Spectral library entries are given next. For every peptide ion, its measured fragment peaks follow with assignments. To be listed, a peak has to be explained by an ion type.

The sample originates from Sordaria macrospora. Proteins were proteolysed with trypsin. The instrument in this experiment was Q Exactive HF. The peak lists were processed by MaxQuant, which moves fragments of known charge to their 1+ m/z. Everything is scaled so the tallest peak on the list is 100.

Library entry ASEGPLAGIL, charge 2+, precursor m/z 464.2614
m/z: 70.066 | I: 7 <immonium P>; m/z: 86.097 | I: 100 <immonium L/I>; m/z: 102.055 | I: 2 <immonium E>; m/z: 131.082 | I: 3 <a(2)>; m/z: 132.102 | I: 44 <y(1)>; m/z: 143.118 | I: 11 <int. GI-CO>; m/z: 155.082 | I: 1 <int. GP>; m/z: 159.077 | I: 4 <b(2)>; m/z: 171.113 | I: 6 <int. GI>; m/z: 183.149 | I: 4 <int. PL-CO>
m/z: 211.144 | I: 4 <int. PL>; m/z: 242.150 | I: 4 <int. LAG>; m/z: 245.187 | I: 4 <y(2)>; m/z: 268.166 | I: 3 <int. GPL>; m/z: 270.109 | I: 1 <b(3)-H2O>; m/z: 274.105 | I: 3 <int. SEG>; m/z: 282.180 | I: 3 <int. PLA>; m/z: 327.130 | I: 2 <b(4)-H2O>; m/z: 339.203 | I: 6 <int. GPLA>; m/z: 345.139 | I: 2 <b(4)>
m/z: 537.268 | I: 6 <b(6)-H2O>; m/z: 555.280 | I: 6 <b(6)>; m/z: 608.304 | I: 1 <b(7)-H2O>; m/z: 655.343 | I: 1 <a(8)>; m/z: 665.327 | I: 8 <b(8)-H2O>; m/z: 683.331 | I: 10 <b(8)>
Confidence: 0.98